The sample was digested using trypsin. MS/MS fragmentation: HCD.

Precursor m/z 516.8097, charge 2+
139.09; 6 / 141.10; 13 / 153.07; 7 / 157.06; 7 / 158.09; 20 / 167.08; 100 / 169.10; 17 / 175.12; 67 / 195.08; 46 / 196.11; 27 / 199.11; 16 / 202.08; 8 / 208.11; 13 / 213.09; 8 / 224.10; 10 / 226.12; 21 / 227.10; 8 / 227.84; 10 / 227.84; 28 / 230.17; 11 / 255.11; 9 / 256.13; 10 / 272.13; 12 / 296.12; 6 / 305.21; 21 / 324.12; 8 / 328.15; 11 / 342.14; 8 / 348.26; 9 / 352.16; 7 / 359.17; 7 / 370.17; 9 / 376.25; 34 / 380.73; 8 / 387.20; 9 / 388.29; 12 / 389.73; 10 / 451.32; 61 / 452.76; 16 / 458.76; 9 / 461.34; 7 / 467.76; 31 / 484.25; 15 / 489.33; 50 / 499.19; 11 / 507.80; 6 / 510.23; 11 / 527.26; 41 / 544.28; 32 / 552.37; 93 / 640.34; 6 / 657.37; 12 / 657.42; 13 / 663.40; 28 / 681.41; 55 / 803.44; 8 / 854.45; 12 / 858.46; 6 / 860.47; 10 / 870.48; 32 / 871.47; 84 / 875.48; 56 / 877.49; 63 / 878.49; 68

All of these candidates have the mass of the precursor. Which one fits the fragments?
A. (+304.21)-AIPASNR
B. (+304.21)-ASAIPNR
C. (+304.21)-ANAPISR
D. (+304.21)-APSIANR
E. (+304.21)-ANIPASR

(+304.21)-AIPASNR (A). Tally of matched b and y ions: 6 for A, 3 for B, 3 for C, 3 for D and 3 for E.

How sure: 0.95
Annotated peaks: y1 (175.12), y5 (544.28), y6 (657.37), b1 (376.25), b2 (489.33), b4 (657.42), y1-NH3 (158.09), y2-NH3 (272.13), y3-NH3 (359.17), y5-NH3 (527.26), y6-NH3 (640.34), a1 (348.26), a2 (461.34), p-H2O 2+ (507.80), int. PAS (256.13), int. PASN (370.17), cleaved tag (305.21)